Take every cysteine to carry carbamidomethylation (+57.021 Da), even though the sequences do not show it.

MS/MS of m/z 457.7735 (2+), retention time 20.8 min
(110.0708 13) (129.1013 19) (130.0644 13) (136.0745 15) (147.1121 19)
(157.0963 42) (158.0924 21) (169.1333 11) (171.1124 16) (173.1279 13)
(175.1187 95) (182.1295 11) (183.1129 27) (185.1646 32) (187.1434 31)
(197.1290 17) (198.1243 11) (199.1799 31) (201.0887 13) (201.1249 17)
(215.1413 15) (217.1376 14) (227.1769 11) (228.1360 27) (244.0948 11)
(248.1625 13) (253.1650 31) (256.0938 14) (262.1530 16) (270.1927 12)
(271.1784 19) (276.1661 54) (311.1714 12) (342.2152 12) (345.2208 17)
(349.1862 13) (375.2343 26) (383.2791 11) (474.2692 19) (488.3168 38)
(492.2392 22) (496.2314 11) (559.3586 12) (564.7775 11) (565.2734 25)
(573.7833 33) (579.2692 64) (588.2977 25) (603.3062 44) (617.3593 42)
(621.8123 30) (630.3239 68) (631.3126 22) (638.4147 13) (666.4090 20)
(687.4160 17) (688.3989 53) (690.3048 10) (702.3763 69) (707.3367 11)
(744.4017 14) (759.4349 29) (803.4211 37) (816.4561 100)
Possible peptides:
#1 QVQALLSR	0.99
Elemental formula: C39H71N13O12
Calculated mass: 913.5345 Da
Mass error: -2.3 ppm
Explained intensity: 17%
Cleavages seen: 6 of 7
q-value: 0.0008
Protein's organism: Bos taurus
Order taken from the database: Q1-V2
Ions assigned: y1 (175.1187) | y2 (262.1530) | y3 (375.2343) | y4 (488.3168) | y5 (559.3586) | y6 (687.4160) | b2 (228.1360) | y1-NH3 (158.0924) | y5-H2O++ (271.1784)

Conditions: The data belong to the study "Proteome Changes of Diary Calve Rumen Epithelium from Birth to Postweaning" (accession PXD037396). The sample under study is from Bos taurus. The digest was prepared with trypsin. Setup: Q Exactive HF, HCD.